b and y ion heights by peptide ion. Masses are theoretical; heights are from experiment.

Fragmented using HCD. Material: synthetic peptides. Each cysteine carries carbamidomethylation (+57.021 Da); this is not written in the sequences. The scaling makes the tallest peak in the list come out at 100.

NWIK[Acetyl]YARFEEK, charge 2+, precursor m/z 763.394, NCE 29
147.113: 17 (y1)
276.155: 21 (y2)
301.130: 78 (b2)
405.198: 4 (y3)
414.214: 37 (b3)
552.266: 6 (y4)
556.790: 9 (y8++)
561.298: 1 (b8++)
584.319: 10 (b4)
613.332: 39 (y9++)
690.341: 3 (b10++)
706.372: 31 (y10++)
708.367: 13 (y5)
779.405: 26 (y6)
818.420: 1 (b6)
942.468: 60 (y7)
974.521: 10 (b7)
1112.573: 100 (y8)
1121.589: 5 (b8)
1225.658: 73 (y9)
1250.632: 30 (b9)
1379.674: 16 (b10)

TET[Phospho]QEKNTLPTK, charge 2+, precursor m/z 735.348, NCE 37
147.113: 23 (y1)
231.098: 17 (b2)
248.160: 28 (y2)
345.213: 100 (y3)
458.297: 6 (y4)
559.345: 3 (y5)
673.388: 8 (y6)
801.483: 12 (y7)
930.525: 10 (y8)
1058.584: 4 (y9)

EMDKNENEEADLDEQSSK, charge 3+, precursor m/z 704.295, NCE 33
147.113: 7 (y1)
234.145: 14 (y2)
261.090: 6 (b2)
321.177: 36 (y3)
403.698: 5 (y7++)
449.235: 24 (y4)
495.695: 5 (b8++)
504.212: 3 (b4)
561.251: 5 (y10++)
578.278: 44 (y5)
618.255: 4 (b5)
653.249: 1 (b11++)
693.305: 100 (y6)
747.298: 8 (b6)
806.389: 60 (y7)
861.341: 8 (b7)
868.384: 4 (y15++)
921.416: 84 (y8)
925.898: 8 (y16++)
990.383: 9 (b8)
991.418: 5 (y17++)
992.453: 80 (y9)
1119.426: 3 (b9)
1121.496: 22 (y10)
1250.538: 4 (y11)
1305.490: 7 (b11)